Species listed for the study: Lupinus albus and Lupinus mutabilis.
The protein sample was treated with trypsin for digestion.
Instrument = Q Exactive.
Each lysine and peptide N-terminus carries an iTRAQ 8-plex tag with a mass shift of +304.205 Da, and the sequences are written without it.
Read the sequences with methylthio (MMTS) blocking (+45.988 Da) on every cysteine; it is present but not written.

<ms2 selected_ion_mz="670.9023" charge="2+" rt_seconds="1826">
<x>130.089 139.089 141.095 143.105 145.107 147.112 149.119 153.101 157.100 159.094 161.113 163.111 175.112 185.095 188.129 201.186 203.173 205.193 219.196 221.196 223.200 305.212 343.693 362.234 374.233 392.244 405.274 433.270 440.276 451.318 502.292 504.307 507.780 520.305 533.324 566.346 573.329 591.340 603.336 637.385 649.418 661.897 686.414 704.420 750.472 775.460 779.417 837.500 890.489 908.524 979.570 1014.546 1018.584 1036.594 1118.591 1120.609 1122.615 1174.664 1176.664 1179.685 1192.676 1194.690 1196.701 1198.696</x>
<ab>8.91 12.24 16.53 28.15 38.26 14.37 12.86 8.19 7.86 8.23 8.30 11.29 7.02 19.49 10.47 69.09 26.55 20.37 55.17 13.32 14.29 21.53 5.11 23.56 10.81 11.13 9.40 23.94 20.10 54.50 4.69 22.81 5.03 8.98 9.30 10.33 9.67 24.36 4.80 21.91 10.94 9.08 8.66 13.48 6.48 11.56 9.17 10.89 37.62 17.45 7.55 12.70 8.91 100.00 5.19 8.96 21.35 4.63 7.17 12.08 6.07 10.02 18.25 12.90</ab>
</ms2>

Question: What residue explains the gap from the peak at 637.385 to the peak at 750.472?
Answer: Subtraction gives 113.087, which matches the residue mass of leucine or isoleucine (L/I) (113.084).

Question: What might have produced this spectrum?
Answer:
1. GAASIADK - confident

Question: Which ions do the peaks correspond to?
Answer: cleaved tag = 305.212; b1 = 362.234; a2 = 405.274; b2 = 433.270; y1 = 451.318; b3 = 504.307; y2 = 566.346; b4-H2O = 573.329; b4 = 591.340; y3 = 637.385; precursor-H2O²⁺ = 661.897; b5-H2O = 686.414; b5 = 704.420; y4 = 750.472; b6 = 775.460; y5 = 837.500; b7 = 890.489; y6 = 908.524; y7 = 979.570